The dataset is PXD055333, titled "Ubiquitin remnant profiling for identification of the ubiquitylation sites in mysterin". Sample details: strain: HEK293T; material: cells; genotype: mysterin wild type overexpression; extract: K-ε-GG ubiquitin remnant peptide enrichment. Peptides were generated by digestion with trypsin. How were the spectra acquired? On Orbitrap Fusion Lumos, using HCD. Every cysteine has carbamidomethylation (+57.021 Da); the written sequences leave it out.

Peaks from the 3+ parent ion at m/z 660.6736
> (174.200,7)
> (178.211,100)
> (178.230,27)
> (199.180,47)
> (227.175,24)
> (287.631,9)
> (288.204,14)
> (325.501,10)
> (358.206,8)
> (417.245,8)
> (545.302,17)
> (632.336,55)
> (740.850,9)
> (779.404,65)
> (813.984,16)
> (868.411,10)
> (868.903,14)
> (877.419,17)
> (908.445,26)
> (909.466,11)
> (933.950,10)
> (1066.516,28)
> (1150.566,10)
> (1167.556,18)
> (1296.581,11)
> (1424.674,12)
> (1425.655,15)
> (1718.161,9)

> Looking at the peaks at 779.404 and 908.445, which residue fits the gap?
A difference of 129.041 is observed; it matches glutamate (E), residue mass 129.043.

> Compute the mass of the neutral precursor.
The expression (m/z − 1.00728) × 3 evaluates to 1978.999 Da.

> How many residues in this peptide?
It contains 16 residues.

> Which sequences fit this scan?
LLSK[+114.0429]QETGTEFSQELR (0.99)

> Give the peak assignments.
199.180 (a2), 227.175 (b2), 288.204 (y2), 417.245 (y3), 545.302 (y4), 632.336 (y5), 779.404 (y6), 868.411 (y14-H2O++), 868.903 (y14-NH3++), 877.419 (y14++), 908.445 (y7), 1066.516 (y9), 1167.556 (y10), 1424.674 (y12)

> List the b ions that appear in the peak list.
b2.

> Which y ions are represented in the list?
y2, y3, y4, y5, y6, y7, y9, y10, y12 and y14.